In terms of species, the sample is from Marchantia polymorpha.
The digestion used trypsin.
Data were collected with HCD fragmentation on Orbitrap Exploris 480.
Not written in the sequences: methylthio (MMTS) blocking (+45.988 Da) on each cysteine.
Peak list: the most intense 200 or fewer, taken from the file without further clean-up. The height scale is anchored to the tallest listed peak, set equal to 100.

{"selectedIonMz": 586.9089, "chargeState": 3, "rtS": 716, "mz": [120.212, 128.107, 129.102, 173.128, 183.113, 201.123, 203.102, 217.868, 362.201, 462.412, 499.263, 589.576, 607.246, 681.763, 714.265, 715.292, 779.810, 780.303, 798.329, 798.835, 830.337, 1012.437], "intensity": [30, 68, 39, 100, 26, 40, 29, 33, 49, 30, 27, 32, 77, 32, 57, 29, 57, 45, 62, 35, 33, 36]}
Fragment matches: 362.201 y3 +QSK; 499.263 y4 +H; 607.246 y10 2+; 715.292 y12 2+ +DT; 779.810 y13 2+ +E; 830.337 y14 2+ +T; 201.123 b2 +VT; 798.329 b7; 129.102 y1-H2O; 1012.437 y9-CH4SO; 183.113 b2-H2O; 173.128 a2
Putative peptide: VTEDTHDDAEM[Oxidation]HQSK
Certainty: confident
Also possible: nothing close
Mods: oxidation on M11
Molecular formula: C69H107N21O31S
Calculated monoisotopic mass: 1757.7163 Da
Error: -6.5 ppm
Matched intensity: 60%
Bond coverage: 7 of 14